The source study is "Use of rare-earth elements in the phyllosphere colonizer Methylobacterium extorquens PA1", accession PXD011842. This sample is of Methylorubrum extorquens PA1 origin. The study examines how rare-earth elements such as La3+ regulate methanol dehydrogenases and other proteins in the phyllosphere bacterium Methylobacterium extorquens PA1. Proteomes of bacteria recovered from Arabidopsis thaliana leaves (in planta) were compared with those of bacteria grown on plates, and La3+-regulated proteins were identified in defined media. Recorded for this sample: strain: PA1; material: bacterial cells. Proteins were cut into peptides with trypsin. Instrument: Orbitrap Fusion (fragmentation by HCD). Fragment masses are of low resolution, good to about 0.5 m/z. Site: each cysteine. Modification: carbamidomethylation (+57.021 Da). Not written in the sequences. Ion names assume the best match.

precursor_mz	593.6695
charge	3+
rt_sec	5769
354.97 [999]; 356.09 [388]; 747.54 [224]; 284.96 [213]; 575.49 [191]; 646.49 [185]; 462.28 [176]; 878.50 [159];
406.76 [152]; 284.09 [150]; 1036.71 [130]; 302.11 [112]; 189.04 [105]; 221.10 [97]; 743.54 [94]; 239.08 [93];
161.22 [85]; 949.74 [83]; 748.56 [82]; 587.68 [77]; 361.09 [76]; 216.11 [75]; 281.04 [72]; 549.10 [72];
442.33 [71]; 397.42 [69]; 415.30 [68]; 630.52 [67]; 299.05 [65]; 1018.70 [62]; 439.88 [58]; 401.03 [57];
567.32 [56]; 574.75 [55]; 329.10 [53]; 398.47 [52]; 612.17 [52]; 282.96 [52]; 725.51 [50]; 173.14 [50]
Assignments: a2 161.22; b2 189.04; b3-H2O 284.09; b3 302.11; b4-H2O 397.42; b8-H2O^2 406.76; b4 415.30; y8^2 439.88; b9-H2O^2 442.33; y4 462.28; y5 575.49; b6 630.52; y6 646.49; b7-H2O 725.51; b7 743.54; y7 747.54; y7+i 748.56; y8 878.50; y9 949.74; y10-H2O 1018.70; y10 1036.71
First choice: TSLLTNISAMTALTTLK
Posterior probability: 99%
Modifications: none
Theoretical neutral mass: 1777.9859 Da
Error: +0.4 ppm
Share of listed intensity explained: 47%
Cleavages seen: 11 of 16
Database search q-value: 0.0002
Precursor neutral mass: 1777.987 Da